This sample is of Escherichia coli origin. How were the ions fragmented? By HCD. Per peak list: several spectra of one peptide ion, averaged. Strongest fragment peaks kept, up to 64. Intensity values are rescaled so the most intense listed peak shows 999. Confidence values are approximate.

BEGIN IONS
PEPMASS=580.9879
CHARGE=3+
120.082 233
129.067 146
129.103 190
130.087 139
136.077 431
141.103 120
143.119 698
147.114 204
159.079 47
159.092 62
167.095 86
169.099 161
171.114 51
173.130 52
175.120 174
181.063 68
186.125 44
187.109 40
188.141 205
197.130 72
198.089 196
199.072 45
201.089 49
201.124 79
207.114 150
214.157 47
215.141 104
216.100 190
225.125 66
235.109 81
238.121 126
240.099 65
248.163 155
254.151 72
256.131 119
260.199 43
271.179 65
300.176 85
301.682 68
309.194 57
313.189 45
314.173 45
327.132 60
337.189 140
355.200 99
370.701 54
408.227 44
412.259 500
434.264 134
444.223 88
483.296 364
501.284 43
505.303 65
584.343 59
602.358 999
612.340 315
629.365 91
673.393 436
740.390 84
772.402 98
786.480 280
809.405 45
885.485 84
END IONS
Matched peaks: 147.11 y1 +K, 248.16 y2 +T, 434.26 y4 +SV, 505.30 y5 +A, 602.36 y6 +P, 301.68 y6^2, 673.39 y7 +A, 786.48 y8 +L, 501.28 y10^2 +SQ, 171.11 b1 +[+57.0215]-I, 412.26 b3 +QI, 483.30 b4 +A, 612.34 b5 +E, 129.10 y1-H2O, 130.09 y1-NH3, 584.34 y6-H2O, 143.12 a1, 271.18 a2, 141.10 internal AP-CO, 159.08 internal AS, 169.10 internal AP, 173.13 internal VT-CO, 187.11 internal SV, 198.09 internal QS-H2O, 201.09 internal AE, 201.12 internal VT, 216.10 internal QS, 238.12 internal PAS-H2O, 256.13 internal PAS, 313.19 internal QIA, 314.17 internal IAE, 355.20 internal PASV
Suggested sequence: [+57.0215]-IQIAEQSQLAPASVTK
Match confidence: 99%
Molecular formula: C75H129N21O26
Bonds covered: 12 of 15
Source protein: DNA-binding transcriptional dual regulator NagC (nagC, P0AF20)